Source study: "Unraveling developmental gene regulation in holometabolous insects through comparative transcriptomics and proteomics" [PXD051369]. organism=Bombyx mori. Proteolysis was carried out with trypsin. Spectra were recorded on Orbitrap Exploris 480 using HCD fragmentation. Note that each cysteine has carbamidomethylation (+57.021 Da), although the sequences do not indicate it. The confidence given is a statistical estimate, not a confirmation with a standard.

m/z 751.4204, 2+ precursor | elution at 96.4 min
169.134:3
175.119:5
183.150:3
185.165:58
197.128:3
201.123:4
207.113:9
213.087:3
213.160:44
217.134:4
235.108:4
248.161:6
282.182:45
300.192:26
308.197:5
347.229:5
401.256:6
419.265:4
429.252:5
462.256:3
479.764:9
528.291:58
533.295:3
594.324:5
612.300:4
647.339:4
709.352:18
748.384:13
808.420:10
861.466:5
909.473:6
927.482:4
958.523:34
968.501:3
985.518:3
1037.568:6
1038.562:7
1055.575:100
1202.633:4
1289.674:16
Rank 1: VISFPPITNADVTK (0.99)
Formula: C69H112N16O21 | Theoretical neutral mass: 1500.8188 Da | Precursor error: +5.0 ppm | Intensity explained: 86% | Backbone bonds with an ion: 11 of 13 | Source protein: B3/B4 tRNA-binding domain-containing protein (A0A8R1WIQ6) | Observed mass: 1500.826 Da | Order not shown by the fragments: V1-I2, T13-K14
Labelled peaks: a2 185.165, int(IS) 201.123, int(SF-CO) 207.113, b2 213.160, int(SF) 235.108, y2 248.161, b3-H2O 282.182, b3 300.192, int(PPI) 308.197, y3 347.229, b4-H2O 429.252, y4 462.256, y9^2 479.764, y10^2 528.291, y5 533.295, int(PPITNA) 594.324, int(PITNAD) 612.300, y6 647.339, y7 748.384, y8 861.466, y9 958.523, y10-H2O 1037.568, y10-H2O M+1 1038.562, y10 1055.575, y11 1202.633, y12 1289.674